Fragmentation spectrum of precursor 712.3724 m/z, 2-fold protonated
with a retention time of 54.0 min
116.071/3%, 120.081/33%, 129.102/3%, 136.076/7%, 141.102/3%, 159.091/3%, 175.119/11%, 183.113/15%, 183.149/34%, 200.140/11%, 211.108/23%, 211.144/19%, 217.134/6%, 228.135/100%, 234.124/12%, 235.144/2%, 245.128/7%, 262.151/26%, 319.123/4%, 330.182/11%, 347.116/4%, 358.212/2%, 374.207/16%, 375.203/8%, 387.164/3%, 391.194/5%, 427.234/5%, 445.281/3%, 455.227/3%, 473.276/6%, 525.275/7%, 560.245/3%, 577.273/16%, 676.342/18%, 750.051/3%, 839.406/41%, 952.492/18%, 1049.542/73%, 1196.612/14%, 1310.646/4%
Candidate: INFPIYVWESR
Confidence in the match: 0.99
Modified residues: none
Elemental formula: C69H98N16O17
Monoisotopic mass: 1422.7296 Da
Bonds covered: 10 of 10
Residues whose order the peaks leave open: none
Peak assignments:
116.071/3% = unassigned, 120.081/33% = Imm-F, 129.102/3% = unassigned, 136.076/7% = Imm-Y, 141.102/3% = unassigned, 159.091/3% = Imm-W, 175.119/11% = y1, 183.113/15% = unassigned, 183.149/34% = int. PI-CO, 200.140/11% = a2, 211.108/23% = b2-NH3, 211.144/19% = int. PI, 217.134/6% = unassigned, 228.135/100% = b2, 234.124/12% = unassigned, 235.144/2% = unassigned, 245.128/7% = y2-NH3, 262.151/26% = y2, 319.123/4% = unassigned, 330.182/11% = unassigned, 347.116/4% = unassigned, 358.212/2% = int. FPI, 374.207/16% = int. PIY, 375.203/8% = b3, 387.164/3% = unassigned, 391.194/5% = y3, 427.234/5% = unassigned, 445.281/3% = unassigned, 455.227/3% = b4-NH3, 473.276/6% = int. PIYV, 525.275/7% = y8(2+), 560.245/3% = y4-NH3, 577.273/16% = y4, 676.342/18% = y5, 750.051/3% = unassigned, 839.406/41% = y6, 952.492/18% = y7, 1049.542/73% = y8, 1196.612/14% = y9, 1310.646/4% = y10

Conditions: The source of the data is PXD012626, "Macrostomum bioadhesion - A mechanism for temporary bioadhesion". Origin (species): Macrostomum lignano. Recorded for this sample: strain: DV1. enzyme=trypsin. MS2 spectra: HCD, acquired on Q Exactive.